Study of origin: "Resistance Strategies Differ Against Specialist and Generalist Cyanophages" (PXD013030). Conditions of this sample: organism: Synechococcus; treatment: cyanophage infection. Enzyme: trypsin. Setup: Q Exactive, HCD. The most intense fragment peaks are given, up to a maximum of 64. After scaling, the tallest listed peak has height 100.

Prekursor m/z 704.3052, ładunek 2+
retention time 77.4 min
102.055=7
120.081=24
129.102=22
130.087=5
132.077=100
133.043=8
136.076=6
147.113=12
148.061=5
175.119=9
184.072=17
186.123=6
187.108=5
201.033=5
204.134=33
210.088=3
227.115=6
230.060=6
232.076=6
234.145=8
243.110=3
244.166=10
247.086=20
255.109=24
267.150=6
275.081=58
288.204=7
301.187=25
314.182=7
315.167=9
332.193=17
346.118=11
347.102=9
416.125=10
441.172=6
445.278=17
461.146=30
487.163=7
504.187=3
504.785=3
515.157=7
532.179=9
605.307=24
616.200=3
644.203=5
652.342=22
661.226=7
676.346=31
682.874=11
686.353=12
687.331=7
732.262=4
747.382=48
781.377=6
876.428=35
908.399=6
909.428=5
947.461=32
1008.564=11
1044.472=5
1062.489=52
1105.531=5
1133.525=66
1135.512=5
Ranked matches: {"(+57.02)-GC(+57.02)ADAEAAC(+57.02)LQGK": 0.85}
Molecular formula: C54H90N18O22S2; Mass error: +2.8 ppm; Explained intensity: 60%; Cleavages seen: 11 of 12; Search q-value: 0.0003; Precursor neutral mass: 1406.596 Da; Residues the ladder does not order: G1-C2
What each peak is:
mz,ion
102.055,imm. E
129.102,y_1-H2O+
130.087,y_1-NH3+
133.043,imm. C(cam)
147.113,y_1+
186.123,y_2-H2O+
187.108,y_2-NH3+
204.134,y_2+
232.076,internal C(+57.02)A
247.086,a_2+
275.081,b_2+
314.182,y_3-H2O+
315.167,y_3-NH3+
332.193,y_3+
346.118,b_3+
347.102,internal C(+57.02)AD
445.278,y_4+
461.146,b_4+
504.187,a_5+
532.179,b_5+
605.307,y_5+
661.226,b_6+
676.346,y_6+
732.262,b_7+
747.382,y_7+
876.428,y_8+
947.461,y_9+
1044.472,y_10-H2O+
1062.489,y_10+
1133.525,y_11+